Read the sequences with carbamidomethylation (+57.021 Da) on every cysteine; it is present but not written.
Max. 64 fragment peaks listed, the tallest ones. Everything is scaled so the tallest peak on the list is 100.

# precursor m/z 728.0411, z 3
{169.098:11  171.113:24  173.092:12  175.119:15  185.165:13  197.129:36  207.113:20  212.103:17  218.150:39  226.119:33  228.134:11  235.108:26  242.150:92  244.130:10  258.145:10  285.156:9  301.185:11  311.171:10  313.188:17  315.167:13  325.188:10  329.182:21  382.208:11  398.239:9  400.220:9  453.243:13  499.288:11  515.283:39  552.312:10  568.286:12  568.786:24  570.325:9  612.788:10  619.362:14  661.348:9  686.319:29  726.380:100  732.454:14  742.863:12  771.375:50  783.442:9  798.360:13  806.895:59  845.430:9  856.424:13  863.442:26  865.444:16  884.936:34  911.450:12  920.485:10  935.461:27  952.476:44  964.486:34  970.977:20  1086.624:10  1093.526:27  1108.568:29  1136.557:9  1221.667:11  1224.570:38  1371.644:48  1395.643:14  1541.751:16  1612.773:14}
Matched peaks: {"726.380": "y7", "242.150": "b3", "806.895": "y15 2+", "771.375": "y14 2+", "1371.644": "y12", "218.150": "y2", "515.283": "y5", "1224.570": "y11", "884.936": "y17 2+", "964.486": "y9", "686.319": "y12 2+", "1093.526": "y10", "935.461": "y18 2+", "863.442": "y8", "171.113": "int. AV", "329.182": "y3-H2O", "970.977": "y19 2+", "212.103": "int. PN", "313.188": "b4", "1541.751": "y14", "1612.773": "y15", "856.424": "y16 2+", "453.243": "b6-H2O", "315.167": "y6 2+", "742.863": "y13 2+", "173.092": "int. AT", "228.134": "int. GVA", "169.098": "int. PA", "612.788": "y11 2+", "258.145": "y5 2+", "552.312": "b7-H2O", "845.430": "y8-H2O", "400.220": "y4-H2O", "570.325": "b7", "285.156": "int. GVAG"}
Possible identities: {"AAVATGVAGLFMETHPNPAEAK": "99%"}
Modifications: none | Elemental formula: C96H152N26O30S | Share of listed intensity explained: 66% | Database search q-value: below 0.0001 | Measured neutral mass: 2181.101 Da | Residues whose order the peaks leave open: A1-V3, P18-E20, A21-K22

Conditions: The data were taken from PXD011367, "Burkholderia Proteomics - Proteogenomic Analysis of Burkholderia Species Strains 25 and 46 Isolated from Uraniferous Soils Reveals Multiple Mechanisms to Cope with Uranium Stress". Origin (species): Burkholderia sp. H5.7(2011). Conditions of this sample: strain: SRS-46; genome: SAMN08567954; material: cells; treatment: untreated (no uranium); dose: 0 µM uranium; time: 1 day; medium: 4 M medium with 0.04% yeast extract. Enzymatic digestion was performed using trypsin. Instrument = Q Exactive.